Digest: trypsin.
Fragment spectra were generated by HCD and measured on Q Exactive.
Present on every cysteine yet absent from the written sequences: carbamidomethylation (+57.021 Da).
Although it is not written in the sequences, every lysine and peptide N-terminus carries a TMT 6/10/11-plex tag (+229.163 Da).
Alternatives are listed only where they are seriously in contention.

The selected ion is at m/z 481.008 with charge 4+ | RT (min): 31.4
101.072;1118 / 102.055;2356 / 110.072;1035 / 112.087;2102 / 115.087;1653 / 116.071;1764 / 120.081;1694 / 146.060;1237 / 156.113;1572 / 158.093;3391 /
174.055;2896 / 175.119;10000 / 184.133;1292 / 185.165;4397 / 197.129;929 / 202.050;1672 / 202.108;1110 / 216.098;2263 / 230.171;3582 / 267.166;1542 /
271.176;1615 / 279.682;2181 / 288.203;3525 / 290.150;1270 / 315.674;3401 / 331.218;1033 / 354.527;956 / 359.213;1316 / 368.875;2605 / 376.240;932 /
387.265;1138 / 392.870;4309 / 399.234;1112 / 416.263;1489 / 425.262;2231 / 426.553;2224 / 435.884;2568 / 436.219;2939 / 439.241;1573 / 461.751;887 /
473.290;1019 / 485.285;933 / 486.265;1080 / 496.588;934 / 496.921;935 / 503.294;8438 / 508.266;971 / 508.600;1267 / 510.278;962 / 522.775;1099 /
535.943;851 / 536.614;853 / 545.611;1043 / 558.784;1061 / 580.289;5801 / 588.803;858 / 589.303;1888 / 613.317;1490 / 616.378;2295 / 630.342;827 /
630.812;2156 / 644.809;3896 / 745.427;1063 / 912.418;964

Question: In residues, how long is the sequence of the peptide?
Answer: It contains 13 residues.

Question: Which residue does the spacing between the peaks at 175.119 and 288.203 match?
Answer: Gap: 113.084 | Match: leucine or isoleucine (L/I) | Residue mass: 113.084

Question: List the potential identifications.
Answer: ERDQFRDEISQLR
Confidence in the match: confident

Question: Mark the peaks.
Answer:
mz,ion
175.119,y1
503.294,y4
580.289,b7-NH3^2+
392.870,b7^3+
644.809,b8-NH3^2+
230.171,cleaved tag
288.203,y2
315.674,b3^2+
158.093,y1-NH3
436.219,b8^3+ isotope
435.884,b8^3+
102.055,immonium E
616.378,y5
216.098,internal SQ
112.087,immonium R-NH3
120.081,immonium F
271.176,y2-NH3
613.317,b3-NH3
416.263,y3
359.213,b1
101.072,immonium Q
399.234,y3-NH3
522.775,b6-NH3^2+
486.265,y4-NH3
745.427,y6
331.218,a1
354.527,b6^3+
485.285,y4-H2O
588.803,b7^2+
630.342,b3

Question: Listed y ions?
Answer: y1, y2, y3, y4, y5 and y6.